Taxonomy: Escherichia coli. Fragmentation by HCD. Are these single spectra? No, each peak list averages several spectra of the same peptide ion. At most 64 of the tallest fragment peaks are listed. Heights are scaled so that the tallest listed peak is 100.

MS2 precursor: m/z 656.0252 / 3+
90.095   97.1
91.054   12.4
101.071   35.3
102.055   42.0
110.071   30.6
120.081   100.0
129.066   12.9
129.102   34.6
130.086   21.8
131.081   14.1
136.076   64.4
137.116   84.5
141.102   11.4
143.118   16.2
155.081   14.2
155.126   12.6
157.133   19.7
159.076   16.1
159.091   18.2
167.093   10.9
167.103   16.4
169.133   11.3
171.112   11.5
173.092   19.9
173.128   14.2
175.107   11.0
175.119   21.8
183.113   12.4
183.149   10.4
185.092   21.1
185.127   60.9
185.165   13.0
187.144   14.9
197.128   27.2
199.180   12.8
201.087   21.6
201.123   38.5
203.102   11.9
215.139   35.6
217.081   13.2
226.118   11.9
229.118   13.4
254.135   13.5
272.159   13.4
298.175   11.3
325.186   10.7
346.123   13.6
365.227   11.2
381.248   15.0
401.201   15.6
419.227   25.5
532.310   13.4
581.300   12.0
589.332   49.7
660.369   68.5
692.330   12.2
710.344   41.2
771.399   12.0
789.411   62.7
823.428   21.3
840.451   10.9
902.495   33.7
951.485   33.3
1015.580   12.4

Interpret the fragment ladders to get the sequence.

The precursor m/z of 656.0252 at charge 3+ translates to a neutral mass of 1965.054 Da.

Beginning at water plus a proton (19.018), read the y ions from the C-terminus:
y1 185.127: +166.109 = R(+10.01)
y2 272.159: +87.032 = S
y3 419.227: +147.068 = F
y4 532.310: +113.083 = L/I
y5 589.332: +57.022 = G
y6 660.369: +71.037 = A
y7 789.411: +129.042 = E
y8 902.495: +113.084 = L/I
y9 1015.580: +113.085 = L/I
Beyond the last y ion, up to the whole peptide (MH+): 950.48 = a gap, not read here

Take a proton (1.007) as the start and read the b series from the N-terminus:
b ion 365.227: +364.220 = a gap, not read here
b ion 581.300: +216.073 = a gap consistent with D + T, or E + S
b ion 710.344: +129.044 = E
b ion 823.428: +113.084 = L/I
b ion 951.485: +128.057 = Q

Combined: (364.220 Da)(216.073 Da)ELQLLEAGLFSR[Label:13C(6)15N(4)]. These steps give only the mass of each gap. Mass does not tell L from I, so L stands for either.

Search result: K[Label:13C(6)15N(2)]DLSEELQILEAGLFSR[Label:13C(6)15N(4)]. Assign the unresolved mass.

The gap of 364.220 is K[Label:13C(6)15N(2)]DL, calculated 364.220.
The gap of 216.073 is SE, calculated 216.075.
Peptide mass: 1965.054 Da (calculated).

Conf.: 0.99
Fragment matches:
y1	185.127
y2	272.159
y3	419.227
y4	532.310
y5	589.332
y6	660.369
y7	789.411
y8	902.495
y9	1015.580
b3	365.227
b5	581.300
b6	710.344
b7	823.428
b8	951.485
y7-H2O	771.399
b6-H2O	692.330
internal-SEE	346.123
immonium Q	101.071
immonium E	102.055
immonium F	120.081